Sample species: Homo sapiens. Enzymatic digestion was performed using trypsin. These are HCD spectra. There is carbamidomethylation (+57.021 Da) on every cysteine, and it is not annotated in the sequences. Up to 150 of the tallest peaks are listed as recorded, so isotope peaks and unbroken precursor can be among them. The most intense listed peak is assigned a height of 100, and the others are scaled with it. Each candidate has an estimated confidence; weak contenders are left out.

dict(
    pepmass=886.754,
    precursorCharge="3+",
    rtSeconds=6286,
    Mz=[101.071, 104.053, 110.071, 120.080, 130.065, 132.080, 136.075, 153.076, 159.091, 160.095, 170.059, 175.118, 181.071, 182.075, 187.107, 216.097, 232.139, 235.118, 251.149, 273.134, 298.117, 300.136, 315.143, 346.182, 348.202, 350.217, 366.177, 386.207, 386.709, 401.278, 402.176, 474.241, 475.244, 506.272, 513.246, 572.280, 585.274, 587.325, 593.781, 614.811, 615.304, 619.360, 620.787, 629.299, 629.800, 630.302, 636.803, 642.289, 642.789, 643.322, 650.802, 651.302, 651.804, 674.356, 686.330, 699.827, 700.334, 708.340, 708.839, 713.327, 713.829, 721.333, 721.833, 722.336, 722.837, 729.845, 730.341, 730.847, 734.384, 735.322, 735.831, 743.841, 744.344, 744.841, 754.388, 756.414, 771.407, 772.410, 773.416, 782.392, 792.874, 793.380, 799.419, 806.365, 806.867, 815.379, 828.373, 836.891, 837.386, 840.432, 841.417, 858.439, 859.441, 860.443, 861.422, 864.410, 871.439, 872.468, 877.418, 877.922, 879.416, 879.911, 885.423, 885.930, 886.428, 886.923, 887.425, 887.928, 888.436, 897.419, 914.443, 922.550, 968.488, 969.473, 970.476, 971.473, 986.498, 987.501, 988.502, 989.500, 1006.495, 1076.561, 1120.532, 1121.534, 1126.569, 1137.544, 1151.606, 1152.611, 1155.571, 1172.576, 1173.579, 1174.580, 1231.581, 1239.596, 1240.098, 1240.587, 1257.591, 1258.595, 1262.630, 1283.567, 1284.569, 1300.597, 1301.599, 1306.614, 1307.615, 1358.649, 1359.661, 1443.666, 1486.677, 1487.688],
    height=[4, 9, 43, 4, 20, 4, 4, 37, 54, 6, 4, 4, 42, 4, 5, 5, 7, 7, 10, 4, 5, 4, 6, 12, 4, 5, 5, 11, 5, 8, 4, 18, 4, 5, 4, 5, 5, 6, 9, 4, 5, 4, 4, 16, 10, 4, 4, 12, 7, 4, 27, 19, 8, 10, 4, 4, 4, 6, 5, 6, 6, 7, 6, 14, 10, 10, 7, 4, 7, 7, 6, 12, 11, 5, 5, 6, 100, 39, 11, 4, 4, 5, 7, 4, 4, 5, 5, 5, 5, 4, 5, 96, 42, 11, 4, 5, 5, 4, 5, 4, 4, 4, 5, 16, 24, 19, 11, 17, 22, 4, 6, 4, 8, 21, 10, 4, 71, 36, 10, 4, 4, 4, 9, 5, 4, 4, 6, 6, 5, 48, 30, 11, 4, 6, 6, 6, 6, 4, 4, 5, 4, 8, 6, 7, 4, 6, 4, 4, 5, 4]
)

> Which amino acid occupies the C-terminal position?
Residue: arginine (R).

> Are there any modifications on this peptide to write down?
Yes. The peptide carries the following: carbamylation on the N-terminus.

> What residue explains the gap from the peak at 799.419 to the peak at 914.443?
The gap amounts to 115.024; the matching residue is aspartate (D) at residue mass 115.027.

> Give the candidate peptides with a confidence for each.
[Carbamyl]-HPISHAIDGTNNWWQSPSIQNGR (high)

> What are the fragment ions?
175.118 [y1], 232.139 [y2], 346.182 [y3], 474.241 [y4], 587.325 [y5], 674.356 [y6], 771.407 [y7], 386.207 [y7++], 858.439 [y8], 986.498 [y9], 1172.576 [y10], 1358.649 [y11], 1239.596 [y22++], 181.071 [b1], 686.330 [b6], 799.419 [b7], 914.443 [b8], 593.781 [b11++], 1300.597 [b12], 650.802 [b12++], 1486.677 [b13], 743.841 [b13++], 754.388 [y7-NH3], 840.432 [y8-H2O], 841.417 [y8-NH3], 968.488 [y9-H2O], 969.473 [y9-NH3], 585.274 [b11-NH3++], 1283.567 [b12-NH3], 642.289 [b12-NH3++], 735.322 [b13-NH3++], 828.373 [b14-NH3++], 153.076 [a1], 216.097 [int TN], 315.143 [int WQ], 402.176 [int WQS], 506.272 [int PISHA], 101.071 [imm Q], 110.071 [imm H], 159.091 [imm W], 160.095 [imm W isotope], 182.075 [b1 isotope], 386.709 [y7++ isotope], 475.244 [y4 isotope], 642.789 [b12-NH3++ isotope], 651.302 [b12++ isotope], 651.804 [b12++ 2nd isotope], 744.344 [b13++ isotope], 744.841 [b13++ 2nd isotope], 772.410 [y7 isotope], 773.416 [y7 2nd isotope], 859.441 [y8 isotope], 860.443 [y8 2nd isotope], 970.476 [y9-NH3 isotope], 971.473 [y9-NH3 2nd isotope], 987.501 [y9 isotope], 988.502 [y9 2nd isotope], 989.500 [y9 3rd isotope], 1173.579 [y10 isotope], 1174.580 [y10 2nd isotope], 1240.098 [y22++ isotope], 1284.569 [b12-NH3 isotope], 1301.599 [b12 isotope], 1359.661 [y11 isotope], 1487.688 [b13 isotope]

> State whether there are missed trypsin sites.
No missed cleavages.

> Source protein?
Laminin subunit alpha-1 (LAMA1, P25391), residues 80 to 102.

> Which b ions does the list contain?
b1, b6, b7, b8, b11, b12 and b13.

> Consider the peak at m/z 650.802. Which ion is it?
The ion b12++ accounts for m/z 650.802: the first 12 residues (HPISHAIDGTNN), charge 2+.